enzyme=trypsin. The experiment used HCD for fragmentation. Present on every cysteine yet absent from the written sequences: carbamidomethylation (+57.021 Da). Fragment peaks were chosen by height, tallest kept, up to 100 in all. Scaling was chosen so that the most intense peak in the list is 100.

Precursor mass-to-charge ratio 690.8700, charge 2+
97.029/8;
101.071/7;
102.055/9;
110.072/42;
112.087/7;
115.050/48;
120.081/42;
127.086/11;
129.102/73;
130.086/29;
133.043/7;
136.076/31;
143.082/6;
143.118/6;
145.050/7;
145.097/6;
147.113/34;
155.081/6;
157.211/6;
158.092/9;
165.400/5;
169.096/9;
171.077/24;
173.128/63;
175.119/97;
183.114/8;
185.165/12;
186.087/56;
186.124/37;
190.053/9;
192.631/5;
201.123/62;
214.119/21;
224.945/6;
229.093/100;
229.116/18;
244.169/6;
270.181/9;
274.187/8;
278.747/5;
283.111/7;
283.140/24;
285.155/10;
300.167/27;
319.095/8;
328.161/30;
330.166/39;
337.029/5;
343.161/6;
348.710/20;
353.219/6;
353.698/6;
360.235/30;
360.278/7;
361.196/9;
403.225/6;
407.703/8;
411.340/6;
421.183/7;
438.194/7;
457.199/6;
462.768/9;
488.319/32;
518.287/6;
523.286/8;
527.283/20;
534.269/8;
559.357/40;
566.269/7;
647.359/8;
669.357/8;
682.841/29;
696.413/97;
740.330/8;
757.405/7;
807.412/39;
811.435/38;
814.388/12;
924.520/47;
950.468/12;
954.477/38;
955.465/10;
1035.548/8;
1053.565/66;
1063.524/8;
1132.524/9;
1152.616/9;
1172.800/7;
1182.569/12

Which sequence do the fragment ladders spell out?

Neutral mass 1379.725 Da (precursor m/z 690.8700, 2+).

We read the y series from the C-terminus, starting from water plus a proton (19.018):
y1 175.119: +156.101 = R
y2 274.187: +99.068 = V
y4 488.319: +214.132 = tentatively L/I + T, order unknown
y5 559.357: +71.038 = A
y6 696.413: +137.056 = H
y7 811.435: +115.022 = D
y8 924.520: +113.085 = L/I
y9 1053.565: +129.045 = E
y10 1152.616: +99.051 = V
Step from the last y ion to MH+: 228.12 = tentatively D + L/I, or E + V, order unknown

b series (read from the N-terminus; start 1.007, a proton):
b? 115.050: +114.043 = maybe N, or G + G
b? 229.093: +114.043 = N
b? 328.161: +99.068 = V
b? 457.199: +129.038 = E

What the steps support is <114.043>NVELDHA<214.132>VR; they leave the rest open. I and L are not distinguished.

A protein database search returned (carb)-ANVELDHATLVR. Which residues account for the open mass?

(carb)-A accounts for the 114.043 gap (calc. 114.043).
TL accounts for the 214.132 gap (calc. 214.132).
Total: 1379.716 Da calculated, 1379.725 Da from the precursor.

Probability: 0.90
Marked peaks: b2 229.093 | y6 696.413 | y1 175.119 | y9 1053.565 | int. VE-CO 201.123 | b1 115.050 | y8 924.520 | imm H 110.072 | y5 559.357 | y7 811.435 | int. NV-CO 186.124 | y4 488.319 | b3 328.161 | a3 300.167 | int. NV 214.119 | y9^2 527.283 | y6^2 348.710 | int. VE 229.116 | y8^2 462.768 | imm E 102.055 | y10 1152.616 | y1-NH3 158.092 | y2 274.187 | y9-H2O 1035.548 | imm R-NH3 112.087 | y9-H2O^2 518.287 | int. NVE 343.161 | b4 457.199